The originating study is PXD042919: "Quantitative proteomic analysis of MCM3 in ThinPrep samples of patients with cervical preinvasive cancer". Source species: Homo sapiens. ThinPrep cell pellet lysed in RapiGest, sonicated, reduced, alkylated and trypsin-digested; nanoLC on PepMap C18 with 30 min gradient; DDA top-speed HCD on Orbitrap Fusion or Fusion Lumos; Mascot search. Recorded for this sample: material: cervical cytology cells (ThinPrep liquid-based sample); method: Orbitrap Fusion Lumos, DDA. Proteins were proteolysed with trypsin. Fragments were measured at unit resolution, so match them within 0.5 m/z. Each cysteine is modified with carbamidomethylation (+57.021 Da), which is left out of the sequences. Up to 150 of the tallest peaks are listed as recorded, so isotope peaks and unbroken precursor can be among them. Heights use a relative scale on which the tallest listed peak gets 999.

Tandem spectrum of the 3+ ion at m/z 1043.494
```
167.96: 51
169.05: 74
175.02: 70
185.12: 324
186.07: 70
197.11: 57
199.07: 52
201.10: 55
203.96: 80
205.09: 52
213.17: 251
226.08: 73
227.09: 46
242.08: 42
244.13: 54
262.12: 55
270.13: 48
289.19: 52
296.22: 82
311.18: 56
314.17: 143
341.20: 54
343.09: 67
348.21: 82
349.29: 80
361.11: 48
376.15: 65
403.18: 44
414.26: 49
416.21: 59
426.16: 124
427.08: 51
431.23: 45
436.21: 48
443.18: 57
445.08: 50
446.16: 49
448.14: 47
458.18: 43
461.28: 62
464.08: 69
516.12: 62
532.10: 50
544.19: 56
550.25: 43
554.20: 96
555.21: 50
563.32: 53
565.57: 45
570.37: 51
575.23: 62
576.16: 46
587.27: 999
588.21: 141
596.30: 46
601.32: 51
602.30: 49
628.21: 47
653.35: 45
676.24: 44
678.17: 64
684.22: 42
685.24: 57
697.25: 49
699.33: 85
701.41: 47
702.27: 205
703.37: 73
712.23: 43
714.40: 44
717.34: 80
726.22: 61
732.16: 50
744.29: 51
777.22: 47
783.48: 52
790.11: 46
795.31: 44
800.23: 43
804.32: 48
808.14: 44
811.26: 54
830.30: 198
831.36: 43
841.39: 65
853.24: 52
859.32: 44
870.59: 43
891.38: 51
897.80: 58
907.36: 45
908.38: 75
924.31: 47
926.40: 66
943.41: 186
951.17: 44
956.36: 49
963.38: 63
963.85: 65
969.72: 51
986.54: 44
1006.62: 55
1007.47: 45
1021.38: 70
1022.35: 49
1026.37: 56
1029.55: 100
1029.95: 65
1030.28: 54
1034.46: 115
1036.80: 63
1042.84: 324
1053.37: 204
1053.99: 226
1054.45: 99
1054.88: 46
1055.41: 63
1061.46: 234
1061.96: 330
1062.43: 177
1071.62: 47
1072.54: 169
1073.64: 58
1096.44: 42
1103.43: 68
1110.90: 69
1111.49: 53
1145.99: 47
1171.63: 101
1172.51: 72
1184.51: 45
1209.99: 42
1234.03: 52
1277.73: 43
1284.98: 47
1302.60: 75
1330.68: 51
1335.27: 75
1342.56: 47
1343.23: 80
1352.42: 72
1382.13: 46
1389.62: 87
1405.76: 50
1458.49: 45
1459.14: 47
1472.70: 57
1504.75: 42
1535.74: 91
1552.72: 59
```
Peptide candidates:
  IVTMDSNFVPVNDKYSM(ox)VELQDPNSNR | 0.90
  IVTM(ox)DSNFVPVNDKYSMVELQDPNSNR | 0.05
PTMs: oxidation on M17
Chemical formula: C133H210N36O47S2
Explained intensity: 32%
Cleavages seen: 16 of 26
Source protein: Alpha-2-macroglobulin-like protein 1 (A2ML1, A8K2U0)
Observed mass: 3127.460 Da
Stretches of unproven order: I1-V2, D5-N7, P10-V11, N12-M17, P23-N24
Fragment assignments for the first candidate: y_1 = 175.02; a_2 = 185.12; b_2 = 213.17; y_2 = 289.19; b_3-H2O = 296.22; b_3 = 314.17; y_3 = 376.15; y_5 = 587.27; y_5 M+1 = 588.21; y_6 = 702.27; b_7-NH3 = 744.29; y_7 = 830.30; y_7 M+1 = 831.36; b_8-NH3 = 891.38; b_8 = 908.38; y_8 = 943.41; y_16^2 = 963.38; y_18^2 = 1061.96; y_9 = 1072.54; y_9 M+1 = 1073.64; y_10 = 1171.63; y_10 M+1 = 1172.51; y_20^2 = 1184.51; y_23^2 = 1342.56